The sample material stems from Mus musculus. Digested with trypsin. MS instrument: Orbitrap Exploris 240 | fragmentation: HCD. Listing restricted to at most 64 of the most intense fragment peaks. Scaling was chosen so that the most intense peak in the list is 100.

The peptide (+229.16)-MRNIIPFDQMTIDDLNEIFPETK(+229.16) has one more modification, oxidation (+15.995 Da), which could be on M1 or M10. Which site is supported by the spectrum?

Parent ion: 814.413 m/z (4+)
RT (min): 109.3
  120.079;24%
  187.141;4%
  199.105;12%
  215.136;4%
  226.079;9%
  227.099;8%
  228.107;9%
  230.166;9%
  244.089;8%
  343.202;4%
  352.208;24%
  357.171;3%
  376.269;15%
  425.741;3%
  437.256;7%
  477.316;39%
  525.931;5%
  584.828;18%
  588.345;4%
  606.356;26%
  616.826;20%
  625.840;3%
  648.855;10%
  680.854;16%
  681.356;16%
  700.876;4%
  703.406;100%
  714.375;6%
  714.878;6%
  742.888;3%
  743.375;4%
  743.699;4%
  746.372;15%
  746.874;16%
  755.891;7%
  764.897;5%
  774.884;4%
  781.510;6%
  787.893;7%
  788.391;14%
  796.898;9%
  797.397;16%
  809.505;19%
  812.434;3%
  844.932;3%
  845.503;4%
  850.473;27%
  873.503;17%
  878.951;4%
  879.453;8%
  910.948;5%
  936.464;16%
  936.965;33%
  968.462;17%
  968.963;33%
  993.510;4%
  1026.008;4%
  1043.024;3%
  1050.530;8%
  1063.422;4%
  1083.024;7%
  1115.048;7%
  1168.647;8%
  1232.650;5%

Answer: M1 ((+229.16)-M(+15.99)RNIIPFDQMTIDDLNEIFPETK(+229.16)). The ion evidence from b8++ at 616.826, b9++ at 680.854 and b5 at 873.503 matches a modified M1 and not a modification on M10.

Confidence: high
Identified fragments: 120.079 = imm. F, 187.141 = internal-TI-CO, 199.105 = internal-PE-CO, 215.136 = internal-TI, 227.099 = internal-PE, 230.166 = tag ion, 244.089 = internal-DQ, 343.202 = y4-H2O++, 352.208 = y4++, 357.171 = internal-LNE, 376.269 = y1, 425.741 = y5++, 437.256 = b5++, 477.316 = y2, 588.345 = y3-H2O, 606.356 = y3, 616.826 = b8++, 680.854 = b9++, 681.356 = b9++ M+1, 703.406 = y4, 746.372 = b10++, 746.874 = b10++ M+1, 787.893 = b11-H2O++, 788.391 = b11-NH3++, 796.898 = b11++, 797.397 = b11++ M+1, 809.505 = b5-CH4SO, 844.932 = b12-NH3++, 845.503 = a5, 850.473 = y5, 873.503 = b5, 910.948 = b13++, 968.462 = b14++, 968.963 = b14++ M+1, 1168.647 = b8-CH4SO, 1232.650 = b8